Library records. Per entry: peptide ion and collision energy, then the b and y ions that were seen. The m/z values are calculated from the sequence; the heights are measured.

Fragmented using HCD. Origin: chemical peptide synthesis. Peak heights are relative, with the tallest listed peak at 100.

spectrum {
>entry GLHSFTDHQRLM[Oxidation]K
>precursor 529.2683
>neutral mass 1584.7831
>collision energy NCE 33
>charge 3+
Mass	Rel. Int. (%)	assignment
147.113	12	y1
171.113	9	b2
294.148	6	y2
308.172	45	b3
395.204	10	b4
407.232	4	y3
414.729	67	y6^2
448.206	4	b8^2
472.243	5	y7^2
512.236	5	b9^2
522.766	12	y8^2
563.333	8	y4
590.286	8	b10^2
596.301	18	y9^2
639.817	100	y10^2
691.392	18	y5
708.346	43	y11^2
720.346	5	b12^2
758.347	25	b7
828.451	9	y6
1044.526	4	y8
}

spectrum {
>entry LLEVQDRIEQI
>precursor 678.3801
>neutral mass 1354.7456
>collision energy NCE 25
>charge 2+
Mass	Rel. Int. (%)	assignment
132.102	7	y1
227.175	100	b2
260.160	33	y2
356.218	66	b3
389.203	9	y3
427.740	2	b7^2
451.241	1	y7^2
455.286	16	b4
484.282	3	b8^2
500.775	3	y8^2
502.287	2	y4
548.803	12	b9^2
565.296	6	y9^2
583.345	4	b5
612.833	35	b10^2
621.838	6	y10^2
658.388	8	y5
698.372	2	b6
773.415	20	y6
854.473	8	b7
901.474	43	y7
967.557	17	b8
1000.542	35	y8
1096.600	39	b9
1129.585	55	y9
1224.658	7	b10
1242.669	5	y10
}

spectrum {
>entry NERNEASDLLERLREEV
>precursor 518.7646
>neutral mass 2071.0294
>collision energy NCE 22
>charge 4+
Mass	Rel. Int. (%)	assignment
118.086	2	y1
244.093	2	b2
257.622	1	b4^2
322.143	14	b5^2
357.662	18	b6^2
386.228	1	y9^3
400.194	1	b3
401.178	4	b7^2
424.570	1	y10^3
453.581	7	y11^3
458.691	2	b8^2
465.754	2	y7^2
477.260	3	y12^3
514.262	27	b13^3
522.296	9	y8^2
578.838	10	y9^2
610.322	17	y15^3
636.351	22	y10^2
643.279	7	b5
653.336	10	y16^3
679.867	100	y11^2
714.317	3	b6
715.386	17	y12^2
779.907	1	y13^2
}

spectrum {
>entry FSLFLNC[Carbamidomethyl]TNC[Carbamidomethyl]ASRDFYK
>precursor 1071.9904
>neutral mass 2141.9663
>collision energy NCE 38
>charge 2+
Mass	Rel. Int. (%)	assignment
147.113	48	y1
235.108	100	b2
310.176	33	y2
348.192	86	b3
815.405	25	y6
886.442	23	y7
1046.472	33	y8
1160.515	38	y9
1261.563	45	y10
1421.594	49	y11
1535.637	74	y12
1648.721	39	y13
}

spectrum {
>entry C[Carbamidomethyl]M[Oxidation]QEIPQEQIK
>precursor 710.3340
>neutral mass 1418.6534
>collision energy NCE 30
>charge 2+
Mass	Rel. Int. (%)	assignment
147.113	4	y1
260.197	4	y2
308.073	20	b2
388.255	4	y3
436.132	5	b3
517.298	5	y4
565.174	30	b4
678.259	11	b5
742.409	100	y6
855.493	24	y7
984.536	12	y8
1112.595	17	y9
}

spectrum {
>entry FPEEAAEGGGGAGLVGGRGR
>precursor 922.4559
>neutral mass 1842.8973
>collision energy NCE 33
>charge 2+
Mass	Rel. Int. (%)	assignment
175.119	9	y1
232.140	16	y2
245.128	16	b2
374.171	13	b3
502.284	13	y5
503.214	19	b4
535.794	79	y13^2
574.251	15	b5
645.288	13	b6
671.353	100	y16^2
735.874	83	y17^2
774.330	36	b7
800.395	66	y18^2
848.922	58	y19^2
1070.581	63	y13
1199.624	17	y14
1270.661	16	y15
}

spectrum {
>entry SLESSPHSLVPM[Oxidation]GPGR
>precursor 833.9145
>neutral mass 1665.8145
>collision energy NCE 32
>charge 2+
Mass	Rel. Int. (%)	assignment
201.123	39	b2
533.777	22	y10^2
582.303	45	y11^2
625.819	18	y12^2
630.303	100	y6
669.335	21	y13^2
729.371	35	y7
738.342	17	b7
825.374	30	b8
842.455	26	y8
929.487	44	y9
1037.526	47	b10
1163.599	34	y11
}

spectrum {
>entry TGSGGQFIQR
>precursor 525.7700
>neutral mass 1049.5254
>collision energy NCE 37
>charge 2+
Mass	Rel. Int. (%)	assignment
159.076	72	b2
175.119	49	y1
246.108	12	b3
303.130	2	b4
303.178	56	y2
346.198	1	y5^2
416.262	55	y3
488.210	1	b6
563.330	100	y4
635.278	1	b7
691.389	33	y5
748.410	55	y6
805.432	90	y7
876.421	1	b9
892.464	72	y8
949.485	35	y9
}

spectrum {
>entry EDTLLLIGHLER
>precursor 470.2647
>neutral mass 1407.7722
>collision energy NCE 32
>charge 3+
Mass	Rel. Int. (%)	assignment
175.119	14	y1
245.077	7	b2
277.656	20	y4^2
304.162	5	y2
306.167	35	y5^2
346.124	2	b3
362.709	49	y6^2
417.246	18	y3
419.251	40	y7^2
475.793	33	y8^2
532.335	6	y9^2
554.305	17	y4
611.326	100	y5
724.410	66	y6
837.494	28	y7
950.578	10	y8
}